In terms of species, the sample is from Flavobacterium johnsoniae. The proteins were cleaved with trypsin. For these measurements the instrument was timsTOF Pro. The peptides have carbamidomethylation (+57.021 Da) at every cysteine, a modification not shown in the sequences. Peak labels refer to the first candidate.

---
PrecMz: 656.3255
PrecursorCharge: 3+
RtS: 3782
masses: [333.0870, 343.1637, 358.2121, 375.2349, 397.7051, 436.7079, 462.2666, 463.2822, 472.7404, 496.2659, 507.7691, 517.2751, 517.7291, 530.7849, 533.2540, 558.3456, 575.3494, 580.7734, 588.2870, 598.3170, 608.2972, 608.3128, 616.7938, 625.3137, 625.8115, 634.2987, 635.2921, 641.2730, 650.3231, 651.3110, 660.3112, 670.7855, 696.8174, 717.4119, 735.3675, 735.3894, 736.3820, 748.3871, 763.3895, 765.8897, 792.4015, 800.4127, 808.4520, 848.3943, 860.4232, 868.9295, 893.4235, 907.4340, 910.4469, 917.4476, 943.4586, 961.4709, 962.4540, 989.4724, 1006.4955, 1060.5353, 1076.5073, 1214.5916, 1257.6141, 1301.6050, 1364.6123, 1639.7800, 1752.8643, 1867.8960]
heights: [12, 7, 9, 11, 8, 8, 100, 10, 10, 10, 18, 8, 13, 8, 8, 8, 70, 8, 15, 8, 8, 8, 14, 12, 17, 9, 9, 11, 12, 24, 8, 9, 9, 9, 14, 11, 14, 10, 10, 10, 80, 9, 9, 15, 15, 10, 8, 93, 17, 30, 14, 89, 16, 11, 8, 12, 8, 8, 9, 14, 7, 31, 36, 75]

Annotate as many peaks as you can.
- 333.09: int. DGC
- 358.21: y3-NH3
- 375.23: y3
- 462.27: y4
- 575.35: y5
- 588.29: b10(2+)
- 616.79: b11(2+)
- 650.32: prec-H2O(3+)
- 696.82: b12(2+)
- 792.40: y7
- 860.42: b7
- 907.43: y8
- 943.46: b8-H2O
- 961.47: b8
- 989.47: y9-NH3
- 1006.50: y9
- 1060.54: b9
- 1639.78: y14
- 1752.86: y15
- 1867.90: y16

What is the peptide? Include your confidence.
VDINRFDTVDGCISSLR (prob. 99%)

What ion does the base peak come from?
m/z 462.2666, ion y4, the last 4 residues (SSLR), charge 1+.

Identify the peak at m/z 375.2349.
m/z 375.2349 represents y3, namely the last 3 residues (SLR), charge 1+.

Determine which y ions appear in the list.
y3, y4, y5, y7, y8, y9, y14, y15 and y16.